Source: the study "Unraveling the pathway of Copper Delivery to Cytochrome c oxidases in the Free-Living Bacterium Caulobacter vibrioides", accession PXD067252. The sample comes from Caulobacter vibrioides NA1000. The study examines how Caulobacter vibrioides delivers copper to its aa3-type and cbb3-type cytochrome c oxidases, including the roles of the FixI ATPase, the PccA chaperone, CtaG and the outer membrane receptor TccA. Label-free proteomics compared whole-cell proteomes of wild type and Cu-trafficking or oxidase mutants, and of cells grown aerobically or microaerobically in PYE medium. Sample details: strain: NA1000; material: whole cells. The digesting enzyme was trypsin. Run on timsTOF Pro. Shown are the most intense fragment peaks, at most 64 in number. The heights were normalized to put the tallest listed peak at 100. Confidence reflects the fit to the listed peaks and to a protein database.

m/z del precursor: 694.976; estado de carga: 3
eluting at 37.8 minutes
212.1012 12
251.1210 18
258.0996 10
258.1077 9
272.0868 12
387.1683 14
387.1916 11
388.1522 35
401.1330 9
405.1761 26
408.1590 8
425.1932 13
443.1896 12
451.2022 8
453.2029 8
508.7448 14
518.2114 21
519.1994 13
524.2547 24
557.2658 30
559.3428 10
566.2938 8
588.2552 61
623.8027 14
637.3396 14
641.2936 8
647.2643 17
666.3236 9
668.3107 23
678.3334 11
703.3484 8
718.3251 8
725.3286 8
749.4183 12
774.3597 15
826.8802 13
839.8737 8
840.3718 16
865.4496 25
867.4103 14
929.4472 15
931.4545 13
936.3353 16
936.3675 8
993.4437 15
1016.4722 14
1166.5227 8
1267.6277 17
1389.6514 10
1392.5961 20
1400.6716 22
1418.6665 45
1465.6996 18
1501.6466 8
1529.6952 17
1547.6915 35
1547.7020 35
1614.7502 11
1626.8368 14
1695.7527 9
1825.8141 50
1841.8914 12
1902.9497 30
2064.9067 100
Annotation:
mz,ion
451.2022,y3+ +EM[Oxidation]R
588.2552,y4+ +H
929.4472,y7+ +DII
1016.4722,y8+ +S
508.7448,y8++
666.3236,y11++ +SDL
1418.6665,y12+ +S
1547.7020,y13+ +E
774.3597,y13++
839.8737,y14++ +M
1825.8141,y15+ +F
258.1077,b2+ +QE
405.1761,b3+ +F
524.2547,y4-CH4SO+
637.3396,y5-CH4SO+
865.4496,y7-CH4SO+
1267.6277,y11-CH4SO+
1400.6716,y12-H2O+
1529.6952,y13-H2O+
1614.7502,y14-CH4SO+
387.1683,b3-H2O+
388.1522,b3-NH3+
518.2114,b4-H2O+
519.1994,b4-NH3+
936.3353,b8-H2O+
408.1590,internal EFM
840.3718,y14++ isotope
Match: QEFMESSDLSDIIHEM[Oxidation]R
Est. probability: 99%
Close rivals: none
Modified residues: oxidation on M16 | Intensity explained: 49% | Cleavages seen: 9 of 16 | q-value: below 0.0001 | Protein match: Protein translocase subunit SecA (secA, B8H392) | Species: Caulobacter vibrioides | Observed mass: 2081.906 Da | Residues whose order the peaks leave open: Q1-E2, S7-L9, D11-I13, E15-R17
Probably mixed in: IGPGQHYNPYMAGDLTAYWSGSHEK, charge 4, m/z 695.57; its peaks: y5+ 557.2658, b8+ 867.4103, y8+ 993.4437, b14+ 1501.6466